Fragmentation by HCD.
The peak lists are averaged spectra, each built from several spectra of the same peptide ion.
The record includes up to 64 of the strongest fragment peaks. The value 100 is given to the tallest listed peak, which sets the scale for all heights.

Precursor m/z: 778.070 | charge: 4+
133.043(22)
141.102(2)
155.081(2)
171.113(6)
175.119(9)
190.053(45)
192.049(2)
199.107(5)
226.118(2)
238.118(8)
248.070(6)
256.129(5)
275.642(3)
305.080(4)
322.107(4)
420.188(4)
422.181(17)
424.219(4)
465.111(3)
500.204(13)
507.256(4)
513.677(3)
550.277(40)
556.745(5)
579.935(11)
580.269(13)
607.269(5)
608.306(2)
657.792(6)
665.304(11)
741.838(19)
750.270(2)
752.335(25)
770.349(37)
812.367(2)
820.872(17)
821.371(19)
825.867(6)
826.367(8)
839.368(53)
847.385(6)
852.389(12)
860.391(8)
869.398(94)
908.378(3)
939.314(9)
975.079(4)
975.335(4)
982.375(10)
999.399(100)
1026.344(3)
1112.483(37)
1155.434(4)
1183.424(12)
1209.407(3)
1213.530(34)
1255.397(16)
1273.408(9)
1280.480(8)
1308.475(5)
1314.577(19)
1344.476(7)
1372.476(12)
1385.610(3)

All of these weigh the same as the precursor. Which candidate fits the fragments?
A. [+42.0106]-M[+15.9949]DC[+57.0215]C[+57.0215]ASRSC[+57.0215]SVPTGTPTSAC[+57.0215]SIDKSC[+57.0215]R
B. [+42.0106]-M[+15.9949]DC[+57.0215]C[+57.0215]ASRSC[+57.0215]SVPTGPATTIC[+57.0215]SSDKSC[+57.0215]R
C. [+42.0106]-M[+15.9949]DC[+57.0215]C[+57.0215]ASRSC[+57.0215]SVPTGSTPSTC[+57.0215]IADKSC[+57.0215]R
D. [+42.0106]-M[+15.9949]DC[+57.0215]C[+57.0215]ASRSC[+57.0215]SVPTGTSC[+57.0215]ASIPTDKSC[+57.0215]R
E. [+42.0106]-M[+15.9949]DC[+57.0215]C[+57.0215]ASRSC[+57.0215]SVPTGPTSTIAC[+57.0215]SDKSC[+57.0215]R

[+42.0106]-M[+15.9949]DC[+57.0215]C[+57.0215]ASRSC[+57.0215]SVPTGPATTIC[+57.0215]SSDKSC[+57.0215]R, option B. In terms of matched b and y ions, the counts are 19 for A, 30 for B, 20 for C, 21 for D and 21 for E.

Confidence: 0.99
Assigned peaks:
133.043,Imm-C(cam)
155.081,int GP
171.113,int PT-CO
175.119,y(1)
190.053,b(1)
199.107,int PT
226.118,int GPA
238.118,int PTG-H2O
248.070,int SC[+57.0215]
256.129,int PTG
275.642,y(4) 2+
305.080,b(2)
420.188,y(7) 2+
422.181,y(3)
424.219,int PTGPA
465.111,b(3)
500.204,y(8) 2+
513.677,b(8) 2+
550.277,y(4)
556.745,y(9) 2+
579.935,y(16) 3+
580.269,y(16) 3+ isotope
607.269,y(10) 2+
657.792,y(11) 2+
665.304,y(5)
741.838,y(13) 2+
752.335,y(6)
770.349,y(14) 2+
820.872,y(15) 2+
821.371,y(15) 2+ isotope
839.368,y(7)
860.391,y(16)-H2O 2+
869.398,y(16) 2+
939.314,b(7)
982.375,y(8)-NH3
999.399,y(8)
1026.344,b(8)
1112.483,y(9)
1209.407,b(10)-CH4SO
1213.530,y(10)
1255.397,b(10)-H2O
1273.408,b(10)
1308.475,b(11)-CH4SO
1314.577,y(11)
1344.476,a(11)
1372.476,b(11)
1385.610,y(12)